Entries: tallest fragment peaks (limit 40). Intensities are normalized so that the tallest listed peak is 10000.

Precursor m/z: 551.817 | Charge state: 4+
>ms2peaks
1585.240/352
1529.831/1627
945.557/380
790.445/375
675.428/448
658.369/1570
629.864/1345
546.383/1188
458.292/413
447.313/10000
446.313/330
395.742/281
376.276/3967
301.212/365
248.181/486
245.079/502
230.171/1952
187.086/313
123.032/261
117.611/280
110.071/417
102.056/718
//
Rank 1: (+229.16)-RK(+229.16)GDEVDGVDEVAK(+229.16)
Confidence in the match: confident
Competing matches: none
Mods: a TMT 6/10/11-plex tag on the N-terminus, a TMT 6/10/11-plex tag on K2 and a TMT 6/10/11-plex tag on K14 | Share of listed intensity explained: 87% | Cleavages seen: 8 of 13 | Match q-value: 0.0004 | From protein: Poly [ADP-ribose] polymerase 1 (PARP1, P09874) | Organism: Homo sapiens | Neutral mass: 2203.239 Da
Fragment ions: immonium E at 102.056; cleaved tag at 230.171; int. DE at 245.079; y1 at 376.276; y2 at 447.313; b4++ at 458.292; y3 at 546.383; b7++ at 629.864; b8++ at 658.369; y4 at 675.428; y5 at 790.445; b10 at 1529.831

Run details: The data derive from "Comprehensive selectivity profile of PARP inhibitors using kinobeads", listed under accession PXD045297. Species: Homo sapiens. Lysate mix (HEK293, K-562, placenta, HepG2) incubated with kinobeads and inhibitor dose series (30 uM start, 5-fold dilution); TMT labelled, no offline fractionation, Orbitrap LC-MS/MS. Conditions of this sample: material: lysate mix of HEK293, K-562, HepG2 cells and placenta; method: kinobeads pull-down, TMT labelled. Protease: trypsin.